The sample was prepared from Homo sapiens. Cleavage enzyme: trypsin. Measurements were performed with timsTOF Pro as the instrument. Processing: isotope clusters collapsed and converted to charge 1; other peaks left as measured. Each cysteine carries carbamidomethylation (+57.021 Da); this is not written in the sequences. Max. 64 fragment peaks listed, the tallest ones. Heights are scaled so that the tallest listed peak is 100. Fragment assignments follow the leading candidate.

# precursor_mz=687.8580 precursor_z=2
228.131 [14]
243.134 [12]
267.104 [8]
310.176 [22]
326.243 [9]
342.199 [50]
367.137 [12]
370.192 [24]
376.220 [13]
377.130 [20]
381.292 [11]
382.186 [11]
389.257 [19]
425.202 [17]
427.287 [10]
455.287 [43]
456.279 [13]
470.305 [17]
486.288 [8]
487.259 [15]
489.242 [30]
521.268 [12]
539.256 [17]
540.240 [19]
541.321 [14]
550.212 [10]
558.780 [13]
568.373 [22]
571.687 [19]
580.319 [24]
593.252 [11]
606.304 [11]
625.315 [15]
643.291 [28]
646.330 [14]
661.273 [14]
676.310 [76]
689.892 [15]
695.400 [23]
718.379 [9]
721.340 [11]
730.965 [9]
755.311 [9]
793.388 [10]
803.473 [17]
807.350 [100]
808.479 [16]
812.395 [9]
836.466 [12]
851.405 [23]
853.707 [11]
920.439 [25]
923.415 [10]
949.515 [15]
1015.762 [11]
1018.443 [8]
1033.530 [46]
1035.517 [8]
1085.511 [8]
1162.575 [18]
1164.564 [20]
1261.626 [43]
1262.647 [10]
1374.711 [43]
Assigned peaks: 243.134 [internal EL], 310.176 [y2], 342.199 [b3], 367.137 [internal HND], 425.202 [y3], 455.287 [b4], 487.259 [internal ELLM], 539.256 [y4], 568.373 [b5], 606.304 [b10-NH3++], 676.310 [y5], 807.350 [y6], 808.479 [a7], 836.466 [b7], 920.439 [y7], 1033.530 [y8], 1162.575 [y9], 1261.626 [y10], 1374.711 [prec]
Peptide matches:
#1 LVELLMHNDYK (confidence 99%)
Modifications: none; Chemical formula: C62H99N15O18S; Monoisotopic mass: 1373.7013 Da; Precursor error: +0.1 ppm; Explained intensity: 49%; Bond coverage: 9 of 10; Stretches of unproven order: Y10-K11